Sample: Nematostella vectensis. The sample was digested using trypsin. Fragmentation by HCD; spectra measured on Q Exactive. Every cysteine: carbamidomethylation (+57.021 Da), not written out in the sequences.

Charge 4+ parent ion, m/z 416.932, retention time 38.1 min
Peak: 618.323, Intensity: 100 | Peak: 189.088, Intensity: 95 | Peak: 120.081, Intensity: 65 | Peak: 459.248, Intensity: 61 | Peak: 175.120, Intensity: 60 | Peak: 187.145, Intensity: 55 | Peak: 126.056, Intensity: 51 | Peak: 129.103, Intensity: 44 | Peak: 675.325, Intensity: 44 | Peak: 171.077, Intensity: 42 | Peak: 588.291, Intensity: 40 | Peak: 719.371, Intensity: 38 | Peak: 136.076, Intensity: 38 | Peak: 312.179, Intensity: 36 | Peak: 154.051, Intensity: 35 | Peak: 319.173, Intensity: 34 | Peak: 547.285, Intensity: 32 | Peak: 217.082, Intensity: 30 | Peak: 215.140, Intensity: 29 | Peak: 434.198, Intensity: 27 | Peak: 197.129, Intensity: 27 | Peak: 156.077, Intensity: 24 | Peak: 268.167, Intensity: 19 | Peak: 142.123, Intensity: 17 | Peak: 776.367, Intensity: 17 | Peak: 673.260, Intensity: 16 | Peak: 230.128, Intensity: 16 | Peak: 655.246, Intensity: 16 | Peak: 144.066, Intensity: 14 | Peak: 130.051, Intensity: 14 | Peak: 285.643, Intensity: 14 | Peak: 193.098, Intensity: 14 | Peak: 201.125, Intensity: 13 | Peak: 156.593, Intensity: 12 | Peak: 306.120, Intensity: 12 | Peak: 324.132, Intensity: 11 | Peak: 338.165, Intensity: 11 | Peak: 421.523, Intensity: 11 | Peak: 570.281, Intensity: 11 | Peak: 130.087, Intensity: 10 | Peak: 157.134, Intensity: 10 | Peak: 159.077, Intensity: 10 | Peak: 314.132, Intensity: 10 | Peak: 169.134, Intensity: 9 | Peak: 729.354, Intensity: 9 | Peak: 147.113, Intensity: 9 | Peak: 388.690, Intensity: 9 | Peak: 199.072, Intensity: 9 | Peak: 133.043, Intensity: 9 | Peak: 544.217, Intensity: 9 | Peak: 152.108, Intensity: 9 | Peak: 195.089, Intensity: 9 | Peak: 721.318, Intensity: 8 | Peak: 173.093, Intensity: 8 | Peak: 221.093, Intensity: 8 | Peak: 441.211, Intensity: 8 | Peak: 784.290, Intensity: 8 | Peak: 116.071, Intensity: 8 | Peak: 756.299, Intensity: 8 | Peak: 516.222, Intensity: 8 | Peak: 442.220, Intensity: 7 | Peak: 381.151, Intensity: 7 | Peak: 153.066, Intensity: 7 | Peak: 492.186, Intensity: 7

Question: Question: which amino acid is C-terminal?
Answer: That is arginine (R).

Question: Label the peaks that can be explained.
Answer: 175.12 -> y1 +R | 312.18 -> y2 +H | 156.59 -> y2++ | 459.25 -> y3 +F | 230.13 -> y3++ | 588.29 -> y4 +E | 675.33 -> y5 +S | 338.17 -> y5++ | 776.37 -> y6 +T | 388.69 -> y6++ | 421.52 -> y10+++ | 217.08 -> b2 +SE | 442.22 -> y3-NH3 | 570.28 -> y4-H2O | 285.64 -> y4-H2O++ | 199.07 -> b2-H2O | 189.09 -> a2 | 193.10 -> internal GY-CO | 195.09 -> internal HG | 221.09 -> internal GY | 306.12 -> internal GEH-H2O | 324.13 -> internal GEH | 381.15 -> internal GEHG | 120.08 -> imm F | 136.08 -> imm Y

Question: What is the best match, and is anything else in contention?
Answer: SEGEHGYETSEFHR
Probability: 99%
Competing matches: none in contention

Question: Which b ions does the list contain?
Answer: b2.

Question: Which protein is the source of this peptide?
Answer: SHSP domain-containing protein (NEMVEDRAFT_v1g129111, A7SRS3), residues 38 to 51.

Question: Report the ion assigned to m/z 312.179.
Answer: What appears at m/z 312.179 is y2, namely the last 2 residues (HR), charge 1+.

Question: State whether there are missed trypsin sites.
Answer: There are none.